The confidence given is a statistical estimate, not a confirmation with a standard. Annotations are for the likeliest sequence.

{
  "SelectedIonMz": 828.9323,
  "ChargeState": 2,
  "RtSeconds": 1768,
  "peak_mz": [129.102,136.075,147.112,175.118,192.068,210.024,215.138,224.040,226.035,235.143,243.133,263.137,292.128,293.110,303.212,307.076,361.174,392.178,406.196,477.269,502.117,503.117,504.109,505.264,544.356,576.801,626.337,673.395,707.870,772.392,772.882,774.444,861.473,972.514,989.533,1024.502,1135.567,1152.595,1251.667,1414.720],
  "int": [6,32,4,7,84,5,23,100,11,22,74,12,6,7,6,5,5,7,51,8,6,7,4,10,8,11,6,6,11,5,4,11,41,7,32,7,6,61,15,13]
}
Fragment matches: y1-18 129.102 | Y immonium 136.075 | y1 147.112 | a2 215.138 | YV-28 internal 235.143 | b2 243.133 | YV internal 263.137 | YQ internal 292.128 | EY internal 293.110 | y2 303.212 | EYV internal 392.178 | b3 406.196 | a4 477.269 | b4 505.264 | y4 544.356 | y9^2+ 576.801 | y10^2+ 626.337 | y5 673.395 | y11^2+ 707.870 | y12^2+ 772.392 | y6 774.444 | y7 861.473 | y8-17 972.514 | y8 989.533 | y9-17 1135.567 | y9 1152.595 | y10 1251.667 | y11 1414.720
Possible sequences:
1. IEYVYQSTEQLRK: 99%
Modified residues: none; Calculated monoisotopic mass: 1655.8519 Da; Precursor error: -1.1 ppm; Matched intensity: 67%; Cleavages seen: 11 of 12; Observed mass: 1655.850 Da

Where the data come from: Proteolysis was carried out with trypsin. Instrument of acquisition: Q Exactive HF.